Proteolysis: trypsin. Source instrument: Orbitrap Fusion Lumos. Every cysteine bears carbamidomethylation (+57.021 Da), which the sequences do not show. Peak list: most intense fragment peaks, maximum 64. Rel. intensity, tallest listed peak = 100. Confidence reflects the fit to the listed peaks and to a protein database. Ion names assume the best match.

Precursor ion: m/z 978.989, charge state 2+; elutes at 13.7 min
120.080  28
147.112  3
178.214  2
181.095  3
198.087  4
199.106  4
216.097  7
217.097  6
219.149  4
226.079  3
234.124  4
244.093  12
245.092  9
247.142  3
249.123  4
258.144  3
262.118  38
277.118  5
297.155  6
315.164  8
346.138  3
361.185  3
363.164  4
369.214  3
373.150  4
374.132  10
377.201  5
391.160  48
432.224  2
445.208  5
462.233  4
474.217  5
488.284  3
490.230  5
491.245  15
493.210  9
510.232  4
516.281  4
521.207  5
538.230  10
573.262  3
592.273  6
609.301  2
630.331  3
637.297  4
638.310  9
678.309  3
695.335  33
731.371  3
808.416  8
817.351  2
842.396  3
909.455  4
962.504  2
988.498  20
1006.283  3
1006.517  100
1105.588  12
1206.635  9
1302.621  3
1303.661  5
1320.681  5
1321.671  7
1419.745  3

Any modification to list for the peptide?
Negative.

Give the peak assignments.
- imm. F, 120.080
- y1, 147.112
- internal-PT-H2O, 181.095
- internal-NT-H2O, 198.087
- internal-PT, 199.106
- internal-NT, 216.097
- internal-FV-CO, 219.149
- a2, 234.124
- internal-NE, 244.093
- b2-NH3, 245.092
- internal-FV, 247.142
- internal-EF-CO, 249.123
- y2-H2O, 258.144
- b2, 262.118
- internal-EF, 277.118
- internal-VNT-H2O, 297.155
- internal-VNT, 315.164
- internal-FVN, 361.185
- a3, 363.164
- internal-PTIG, 369.214
- b3-H2O, 373.150
- b3-NH3, 374.132
- y3, 377.201
- b3, 391.160
- internal-IGFN, 432.224
- internal-FVNT, 462.233
- y4-NH3, 474.217
- internal-NEFV, 490.230
- y4, 491.245
- a4, 510.232
- internal-PTIGF, 516.281
- b4-NH3, 521.207
- b4, 538.230
- a5, 609.301
- b5, 637.297
- y5, 638.310
- y6-NH3, 678.309
- y6, 695.335
- y7, 808.416
- y8, 909.455
- y9-H2O, 988.498
- y9, 1006.517
- y10, 1105.588
- y11, 1206.635
- b12-NH3, 1302.621
- y12-NH3, 1303.661
- y12, 1320.681
- y13, 1419.745

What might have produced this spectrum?
1. FNEFVNTVPTIGFNTEK | confident, 99%

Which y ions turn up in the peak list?
y1, y3, y4, y5, y6, y7, y8, y9, y10, y11, y12 and y13.

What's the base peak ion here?
For m/z 1006.517, the assignment is y9: the last 9 residues (PTIGFNTEK), charge 1+.